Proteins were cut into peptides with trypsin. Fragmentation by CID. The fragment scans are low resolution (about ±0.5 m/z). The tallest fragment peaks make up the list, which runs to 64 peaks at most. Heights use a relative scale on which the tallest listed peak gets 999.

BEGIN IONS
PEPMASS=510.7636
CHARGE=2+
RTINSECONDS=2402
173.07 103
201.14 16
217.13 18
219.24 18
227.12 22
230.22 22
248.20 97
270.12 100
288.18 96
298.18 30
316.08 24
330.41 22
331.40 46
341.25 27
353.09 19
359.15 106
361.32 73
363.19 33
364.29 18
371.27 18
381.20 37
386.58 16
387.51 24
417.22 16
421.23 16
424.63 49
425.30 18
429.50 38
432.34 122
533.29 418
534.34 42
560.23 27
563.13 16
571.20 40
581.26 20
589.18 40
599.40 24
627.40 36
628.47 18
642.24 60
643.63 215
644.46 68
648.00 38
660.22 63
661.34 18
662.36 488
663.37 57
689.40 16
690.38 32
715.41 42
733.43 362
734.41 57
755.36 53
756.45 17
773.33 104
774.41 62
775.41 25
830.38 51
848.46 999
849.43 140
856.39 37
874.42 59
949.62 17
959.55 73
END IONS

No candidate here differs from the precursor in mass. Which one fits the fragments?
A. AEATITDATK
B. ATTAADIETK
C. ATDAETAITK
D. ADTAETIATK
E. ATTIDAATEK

Answer: C

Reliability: 99%
Marked peaks:
b2 173.07
y2-H2O 230.22
y2 248.20
b3-H2O 270.12
b3 288.18
b4-H2O 341.25
b4 359.15
y3 361.32
y4 432.34
y5 533.29
y5 13C 534.34
b6-H2O 571.20
b6 589.18
b7-H2O 642.24
b7 660.22
b7 13C 661.34
y6 662.36
y6 13C 663.37
y7-H2O 715.41
y7 733.43
y7 13C 734.41
b8-H2O 755.36
b8-H2O 13C 756.45
b8 773.33
b8 13C 774.41
y8-H2O 830.38
y8 848.46
y8 13C 849.43
b9-H2O 856.39
b9 874.42